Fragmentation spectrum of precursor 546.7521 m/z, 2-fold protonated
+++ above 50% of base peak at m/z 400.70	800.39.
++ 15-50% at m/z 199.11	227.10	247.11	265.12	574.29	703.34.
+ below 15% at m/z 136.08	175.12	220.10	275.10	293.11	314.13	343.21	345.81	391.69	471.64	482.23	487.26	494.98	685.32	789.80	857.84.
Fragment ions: y8²⁺ 400.70, y8 800.39, a2 265.12, y6 574.29, y7 703.34, internal PE 227.10, internal PE-CO 199.11, y5 487.26, y8-H2O²⁺ 391.69, Y immonium 136.08, b2 293.11, internal PES 314.13, b2-H2O 275.10, y3 343.21, y1 175.12, y9²⁺ 482.23, y7-H2O 685.32
Best hit: EYPESSGPAR
Estimated confidence: 0.99
Mods: none; Molecular formula: C46H69N13O18; Theoretical neutral mass: 1091.4884 Da; Precursor error: +1.2 ppm; Matched intensity: 94%; Bonds covered: 7 of 9; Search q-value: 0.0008; Peptide ends: one end was not made by the enzyme

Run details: The sample originates from Mus musculus. The peptides come from proteins digested with trypsin. What were the spectra measured on? Q Exactive.